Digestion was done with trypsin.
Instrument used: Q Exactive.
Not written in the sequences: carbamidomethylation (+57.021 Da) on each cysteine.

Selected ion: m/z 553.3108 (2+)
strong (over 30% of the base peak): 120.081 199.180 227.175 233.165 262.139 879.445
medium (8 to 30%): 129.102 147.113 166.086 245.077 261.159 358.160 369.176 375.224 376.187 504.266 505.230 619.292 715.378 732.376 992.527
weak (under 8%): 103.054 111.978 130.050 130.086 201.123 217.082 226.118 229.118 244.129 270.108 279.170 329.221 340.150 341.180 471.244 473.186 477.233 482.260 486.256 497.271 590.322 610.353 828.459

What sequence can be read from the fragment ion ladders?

The precursor at m/z 553.3108 with charge 2+ has a neutral mass of 1104.607 Da.

y series, read from the C-terminus, starting from water plus a proton (19.018):
y1 147.113: +128.095 = K
y2 262.139: +115.026 = D
y3 375.224: +113.085 = L/I
y4 504.266: +129.042 = E
y5 619.292: +115.026 = D
y6 732.376: +113.084 = L/I
y7 879.445: +147.069 = F
y8 992.527: +113.082 = L/I
Gap between the last y ion and the whole peptide (MH+): 113.09 = L/I

With a calculated mass of 1104.607 Da, ILFIDELDK is the matched peptide. The ladders do not distinguish L from I.

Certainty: very high
Assigned peaks:
199.18,a2
120.08,imm F
879.45,y7
233.17,int(LF-CO)
227.18,b2
262.14,y2
619.29,y5
245.08,int(DE)
358.16,int(IDE)
261.16,int(LF)
732.38,y6
505.23,int(FIDE)
129.10,y1-H2O
375.22,y3
147.11,y1
376.19,int(FID)
504.27,y4
992.53,y8
486.26,y4-H2O
229.12,int(ID)
473.19,int(DELD)
217.08,int(DE-CO)
130.09,y1-NH3
244.13,y2-H2O
471.24,int(IDEL)
340.15,int(IDE-H2O)
201.12,int(ID-CO)